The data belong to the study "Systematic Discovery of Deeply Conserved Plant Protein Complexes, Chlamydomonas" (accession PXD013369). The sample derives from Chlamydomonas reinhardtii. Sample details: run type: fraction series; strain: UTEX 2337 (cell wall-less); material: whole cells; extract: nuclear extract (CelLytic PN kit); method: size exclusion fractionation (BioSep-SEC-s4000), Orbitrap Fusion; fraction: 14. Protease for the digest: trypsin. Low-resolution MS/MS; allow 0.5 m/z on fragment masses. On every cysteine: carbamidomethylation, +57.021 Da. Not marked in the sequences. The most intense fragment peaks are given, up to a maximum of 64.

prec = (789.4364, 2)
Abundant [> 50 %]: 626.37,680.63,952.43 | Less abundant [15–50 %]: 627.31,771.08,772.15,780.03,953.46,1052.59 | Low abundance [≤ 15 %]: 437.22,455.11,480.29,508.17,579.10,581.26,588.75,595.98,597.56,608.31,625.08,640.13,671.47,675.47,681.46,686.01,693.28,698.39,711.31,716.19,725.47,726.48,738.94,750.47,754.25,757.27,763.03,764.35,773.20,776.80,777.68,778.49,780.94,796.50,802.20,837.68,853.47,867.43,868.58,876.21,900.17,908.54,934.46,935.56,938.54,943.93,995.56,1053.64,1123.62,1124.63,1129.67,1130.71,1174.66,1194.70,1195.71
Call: TPGGAAAGGAAAVPPTLAK (prob. 0.99)
Elemental formula: C69H116N20O22; Cleavages seen: 10 of 18; Organism: Chlamydomonas reinhardtii; Stretches of unproven order: P2-A5, P14-K19
Assigned peaks: 437.22 -> b6-H2O | 455.11 -> b6 | 508.17 -> b7-H2O | 608.31 -> y6-H2O | 626.37 -> y6 | 627.31 -> y6 13C | 693.28 -> b10-H2O | 711.31 -> b10 | 725.47 -> y7 | 726.48 -> y7 13C | 738.94 -> y18²⁺ | 764.35 -> b11-H2O | 796.50 -> y8 | 853.47 -> b12 | 867.43 -> y9 | 868.58 -> y9 13C | 934.46 -> b13-H2O | 935.56 -> b13-H2O 13C | 938.54 -> y10 | 952.43 -> b13 | 953.46 -> b13 13C | 995.56 -> y11 | 1052.59 -> y12 | 1053.64 -> y12 13C | 1123.62 -> y13 | 1124.63 -> y13 13C | 1194.70 -> y14 | 1195.71 -> y14 13C